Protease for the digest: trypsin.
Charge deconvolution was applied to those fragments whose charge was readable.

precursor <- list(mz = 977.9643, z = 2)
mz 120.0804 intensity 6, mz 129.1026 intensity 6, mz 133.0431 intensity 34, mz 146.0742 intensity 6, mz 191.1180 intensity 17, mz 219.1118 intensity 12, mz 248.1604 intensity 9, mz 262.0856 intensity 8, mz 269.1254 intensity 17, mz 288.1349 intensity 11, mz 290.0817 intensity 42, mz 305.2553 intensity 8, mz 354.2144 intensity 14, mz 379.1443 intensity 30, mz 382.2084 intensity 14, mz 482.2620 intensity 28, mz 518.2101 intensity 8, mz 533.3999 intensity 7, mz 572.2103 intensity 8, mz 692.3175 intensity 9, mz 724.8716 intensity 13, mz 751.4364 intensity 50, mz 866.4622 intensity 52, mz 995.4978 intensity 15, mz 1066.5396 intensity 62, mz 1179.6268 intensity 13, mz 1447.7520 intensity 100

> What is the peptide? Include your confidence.
1. AFC(cam)EPGNIAEN(deam)GVLSFTK (near certain, 99%)

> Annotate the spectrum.
1447.7520 = y14 | 1066.5396 = y10 | 866.4622 = y8 | 751.4364 = y7 | 290.0817 = int. C(cam)E | 133.0431 = imm C(cam) | 379.1443 = b3 | 482.2620 = y4 | 191.1180 = a2 | 269.1254 = int. PGN | 995.4978 = y9 | 382.2084 = int. PGNI | 1179.6268 = y11 | 219.1118 = b2 | 248.1604 = y2 | 262.0856 = int. C(cam)E-CO | 129.1026 = y1-H2O | 120.0804 = imm F

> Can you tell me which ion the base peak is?
m/z 1447.7520, ion y14, the last 14 residues (PGNIAENGVLSFTK), charge 1+.

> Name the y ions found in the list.
y2, y4, y7, y8, y9, y10, y11 and y14.